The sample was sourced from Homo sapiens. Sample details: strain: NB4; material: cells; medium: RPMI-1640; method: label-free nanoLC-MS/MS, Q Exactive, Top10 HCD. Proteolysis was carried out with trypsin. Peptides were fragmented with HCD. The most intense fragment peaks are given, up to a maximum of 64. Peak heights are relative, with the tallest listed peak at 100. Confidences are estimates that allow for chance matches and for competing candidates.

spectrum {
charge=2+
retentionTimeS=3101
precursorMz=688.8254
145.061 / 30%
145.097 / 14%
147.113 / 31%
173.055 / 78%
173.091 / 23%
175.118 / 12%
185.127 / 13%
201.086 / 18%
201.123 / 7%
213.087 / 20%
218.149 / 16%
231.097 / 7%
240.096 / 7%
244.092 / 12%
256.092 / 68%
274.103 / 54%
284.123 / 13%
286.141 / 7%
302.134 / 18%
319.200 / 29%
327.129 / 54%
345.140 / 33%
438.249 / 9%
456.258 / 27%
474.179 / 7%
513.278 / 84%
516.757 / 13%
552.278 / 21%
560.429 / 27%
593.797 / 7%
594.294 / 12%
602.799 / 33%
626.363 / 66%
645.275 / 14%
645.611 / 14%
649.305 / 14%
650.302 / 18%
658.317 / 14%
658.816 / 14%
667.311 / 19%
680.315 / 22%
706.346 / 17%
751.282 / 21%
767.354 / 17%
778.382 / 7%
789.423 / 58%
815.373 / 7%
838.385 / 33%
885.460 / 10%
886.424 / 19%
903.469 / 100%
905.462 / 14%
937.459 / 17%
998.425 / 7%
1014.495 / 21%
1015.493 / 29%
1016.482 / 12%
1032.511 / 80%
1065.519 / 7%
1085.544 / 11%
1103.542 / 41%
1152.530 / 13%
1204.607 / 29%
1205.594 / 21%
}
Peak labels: y1 +K = 147.113 | y2 +A = 218.149 | y3 +T = 319.200 | y4 +H = 456.258 | y5 +G = 513.278 | y6 +L = 626.363 | y7 +Y = 789.423 | y8 +N = 903.469 | y9 +E = 1032.511 | y9^2 = 516.757 | y10 +A = 1103.542 | y10^2 = 552.278 | y11 +T = 1204.607 | y11^2 = 602.799 | b1 +(carb)-E = 173.055 | b2 +T = 274.103 | b3 +A = 345.140 | b4 +E = 474.179 | b6 +NY = 751.282 | y2-NH3 = 201.123 | y4-H2O = 438.249 | y8-H2O = 885.460 | y9-H2O = 1014.495 | y9-NH3 = 1015.493 | y10-H2O = 1085.544 | y11-H2O^2 = 593.797 | y11-NH3^2 = 594.294 | b2-H2O = 256.092 | b3-H2O = 327.129 | a1 = 145.061 | precursor-NH3^2 = 680.315 | internal-TA-CO = 145.097 | internal-TA = 173.091 | internal-AE = 201.086 | internal-EN = 244.092 | internal-TAE-H2O = 284.123 | internal-TAE = 302.134
Shortlist: {"(carb)-ETAENYLGHTAK": 0.99}
Mods: carbamylation on the N-terminus
Precursor mass error: -0.4 ppm
Explained intensity: 75%
Cleavages seen: 11 of 11
Precursor neutral mass: 1375.636 Da
Order not shown by the fragments: none